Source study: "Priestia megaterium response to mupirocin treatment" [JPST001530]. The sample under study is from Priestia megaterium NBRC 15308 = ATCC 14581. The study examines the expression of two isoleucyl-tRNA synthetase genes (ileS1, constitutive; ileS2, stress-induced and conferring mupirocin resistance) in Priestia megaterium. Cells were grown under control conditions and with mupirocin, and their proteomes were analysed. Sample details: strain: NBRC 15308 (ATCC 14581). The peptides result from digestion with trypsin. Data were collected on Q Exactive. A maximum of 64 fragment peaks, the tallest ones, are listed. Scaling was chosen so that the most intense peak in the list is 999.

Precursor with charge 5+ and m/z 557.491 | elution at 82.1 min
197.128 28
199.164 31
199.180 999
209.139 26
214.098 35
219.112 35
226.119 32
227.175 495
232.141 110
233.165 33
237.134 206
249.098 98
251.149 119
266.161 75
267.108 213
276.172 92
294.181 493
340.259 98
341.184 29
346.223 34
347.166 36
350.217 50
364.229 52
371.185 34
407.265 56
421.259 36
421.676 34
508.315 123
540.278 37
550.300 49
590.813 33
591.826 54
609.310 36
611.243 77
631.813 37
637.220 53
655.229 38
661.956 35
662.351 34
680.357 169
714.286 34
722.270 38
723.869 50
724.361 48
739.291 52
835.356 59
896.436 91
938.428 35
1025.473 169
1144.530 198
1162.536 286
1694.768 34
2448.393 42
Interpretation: LLLLHKDDDQFALVHETDGDTIFK, probable
Chemical formula: C126H195N31O40
Theoretical neutral mass: 2782.4178 Da
Matched intensity: 76%
Backbone bonds with an ion: 9 of 23
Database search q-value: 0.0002
Precursor neutral mass: 2782.419 Da
Order not shown by the fragments: L4-V14, T17-D18, G19-D20, F23-K24
Fragment matches:
- 294.181: y2
- 407.265: y3
- 508.315: y4
- 680.357: y6
- 896.436: y8
- 1025.473: y9
- 1162.536: y10
- 227.175: b2
- 340.259: b3
- 276.172: y2-H2O
- 662.351: y6-H2O
- 1144.530: y10-H2O
- 199.180: a2
- 209.139: internal VH-CO
- 219.112: internal FA
- 237.134: internal VH
- 249.098: internal HE-H2O
- 251.149: internal LH
- 266.161: internal HK
- 267.108: internal HE
- 350.217: internal LVH
- 421.259: internal ALVH